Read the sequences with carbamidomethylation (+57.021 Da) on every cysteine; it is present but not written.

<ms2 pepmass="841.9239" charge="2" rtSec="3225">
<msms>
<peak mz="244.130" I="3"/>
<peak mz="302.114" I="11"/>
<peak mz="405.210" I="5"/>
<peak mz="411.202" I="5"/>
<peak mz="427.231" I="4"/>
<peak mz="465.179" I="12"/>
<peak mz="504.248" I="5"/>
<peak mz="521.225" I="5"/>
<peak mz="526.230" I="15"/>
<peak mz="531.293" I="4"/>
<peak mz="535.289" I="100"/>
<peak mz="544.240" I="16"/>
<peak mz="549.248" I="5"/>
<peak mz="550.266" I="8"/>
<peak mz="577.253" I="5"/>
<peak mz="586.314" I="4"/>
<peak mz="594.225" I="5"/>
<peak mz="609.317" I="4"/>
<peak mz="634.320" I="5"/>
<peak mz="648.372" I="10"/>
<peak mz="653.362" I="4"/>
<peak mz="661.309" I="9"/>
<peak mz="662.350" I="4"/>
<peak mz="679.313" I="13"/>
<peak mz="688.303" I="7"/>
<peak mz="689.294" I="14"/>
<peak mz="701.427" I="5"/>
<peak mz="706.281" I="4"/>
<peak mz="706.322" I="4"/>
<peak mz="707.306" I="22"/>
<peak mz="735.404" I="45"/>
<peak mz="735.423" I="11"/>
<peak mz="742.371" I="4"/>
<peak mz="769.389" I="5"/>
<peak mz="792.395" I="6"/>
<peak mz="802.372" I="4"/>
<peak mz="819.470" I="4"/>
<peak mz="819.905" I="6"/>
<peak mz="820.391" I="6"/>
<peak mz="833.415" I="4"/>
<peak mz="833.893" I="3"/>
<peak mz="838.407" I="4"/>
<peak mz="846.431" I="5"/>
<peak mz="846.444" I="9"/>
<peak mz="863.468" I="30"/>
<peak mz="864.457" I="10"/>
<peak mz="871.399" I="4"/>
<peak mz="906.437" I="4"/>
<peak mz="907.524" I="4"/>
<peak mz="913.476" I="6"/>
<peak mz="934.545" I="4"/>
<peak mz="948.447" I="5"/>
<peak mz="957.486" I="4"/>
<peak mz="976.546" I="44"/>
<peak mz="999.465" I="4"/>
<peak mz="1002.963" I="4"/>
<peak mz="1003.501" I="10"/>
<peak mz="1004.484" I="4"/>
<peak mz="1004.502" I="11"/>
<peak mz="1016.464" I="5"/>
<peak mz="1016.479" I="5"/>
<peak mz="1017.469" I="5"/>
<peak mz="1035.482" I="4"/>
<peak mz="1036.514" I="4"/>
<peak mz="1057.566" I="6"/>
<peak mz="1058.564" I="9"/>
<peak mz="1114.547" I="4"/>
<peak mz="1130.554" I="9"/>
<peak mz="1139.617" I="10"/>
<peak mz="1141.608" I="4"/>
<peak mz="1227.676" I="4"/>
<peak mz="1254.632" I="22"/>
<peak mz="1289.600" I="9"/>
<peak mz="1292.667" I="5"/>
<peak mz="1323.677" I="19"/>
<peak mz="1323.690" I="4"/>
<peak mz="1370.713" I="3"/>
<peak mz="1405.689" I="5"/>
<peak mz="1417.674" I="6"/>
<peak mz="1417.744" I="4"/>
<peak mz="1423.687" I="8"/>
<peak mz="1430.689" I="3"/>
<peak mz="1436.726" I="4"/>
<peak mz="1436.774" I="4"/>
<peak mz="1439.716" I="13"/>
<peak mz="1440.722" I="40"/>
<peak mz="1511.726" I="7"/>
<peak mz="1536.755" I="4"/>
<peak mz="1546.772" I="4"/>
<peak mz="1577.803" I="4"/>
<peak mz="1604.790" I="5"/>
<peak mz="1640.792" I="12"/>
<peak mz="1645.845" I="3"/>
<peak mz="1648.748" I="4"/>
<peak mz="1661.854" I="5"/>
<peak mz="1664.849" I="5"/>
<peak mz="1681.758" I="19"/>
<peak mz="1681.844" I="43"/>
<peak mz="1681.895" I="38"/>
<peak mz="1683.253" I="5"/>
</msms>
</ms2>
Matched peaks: 535.29: y(4), 648.37: y(5), 735.40: y(6), 863.47: y(7), 976.55: y(8), 1139.62: y(9), 1254.63: y(10), 1440.72: y(11), 544.24: b(4), 707.31: b(5), 820.39: b(6), 948.45: b(7), 1035.48: b(8), 1536.76: b(12), 846.43: y(7)-NH3, 1423.69: y(11)-NH3, 411.20: b(3)-H2O, 526.23: b(4)-H2O, 689.29: b(5)-H2O, 802.37: b(6)-H2O, 1017.47: b(8)-H2O, 1130.55: b(9)-H2O, 679.31: a(5), 792.40: a(6), 833.42: parent-NH3^2, 302.11: int(WD), 465.18: int(WDY)
Best match: EIWDYIQSLPQYK (almost certain)
Chemical formula: C80H115N17O23; Theoretical neutral mass: 1681.8352 Da; Mass error: -1.1 ppm; Matched intensity: 49%; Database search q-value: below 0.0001

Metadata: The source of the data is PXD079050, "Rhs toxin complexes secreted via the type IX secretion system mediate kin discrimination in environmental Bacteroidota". The analysed material came from Chryseobacterium nematophagum. Sample conditions: material: culture supernatant (secreted proteins); time: overnight culture; extract: TCA precipitation. The protein sample was treated with trypsin for digestion. Analysis was carried out on timsTOF HT.